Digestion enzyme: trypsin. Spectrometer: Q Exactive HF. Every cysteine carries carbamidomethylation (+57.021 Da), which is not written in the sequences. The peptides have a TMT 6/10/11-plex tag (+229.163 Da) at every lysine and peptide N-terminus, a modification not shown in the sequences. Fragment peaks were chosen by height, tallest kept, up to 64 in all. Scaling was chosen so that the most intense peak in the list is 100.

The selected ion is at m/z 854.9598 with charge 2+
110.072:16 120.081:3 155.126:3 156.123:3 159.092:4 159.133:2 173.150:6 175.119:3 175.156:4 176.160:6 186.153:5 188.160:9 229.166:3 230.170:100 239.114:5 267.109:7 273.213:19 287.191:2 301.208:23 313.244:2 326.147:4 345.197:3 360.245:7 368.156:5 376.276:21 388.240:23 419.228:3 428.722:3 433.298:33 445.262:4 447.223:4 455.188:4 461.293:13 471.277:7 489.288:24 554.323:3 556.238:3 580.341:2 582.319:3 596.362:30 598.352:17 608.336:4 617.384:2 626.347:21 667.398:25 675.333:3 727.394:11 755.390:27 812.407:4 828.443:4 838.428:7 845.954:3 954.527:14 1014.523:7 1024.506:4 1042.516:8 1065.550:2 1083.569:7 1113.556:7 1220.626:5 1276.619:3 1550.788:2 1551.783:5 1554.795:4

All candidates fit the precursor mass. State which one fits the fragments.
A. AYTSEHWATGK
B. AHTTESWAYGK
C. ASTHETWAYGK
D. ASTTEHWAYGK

Candidate C.

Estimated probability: 99%
Peak annotations:
cleaved tag	230.170
y2	433.298
y3	596.362
b5	755.390
y4	667.398
b3	489.288
b2	388.240
b1	301.208
b4	626.347
y1	376.276
a1	273.213
a4	598.352
immonium H	110.072
y6	954.527
a3	461.293
a5	727.394
b7	1042.516
y7	1083.569
internal HE	267.109
b6-H2O	838.428
b8	1113.556
a7	1014.523
a2	360.245
b3-H2O	471.277
internal TH	239.114
internal THE	368.156
y8	1220.626
b4-H2O	608.336
b7-H2O	1024.506
internal STHE	455.188
immonium W	159.092
internal STH	326.147
b6 2+	428.722
prec-H2O 2+	845.954
b9	1276.619
y7-H2O	1065.550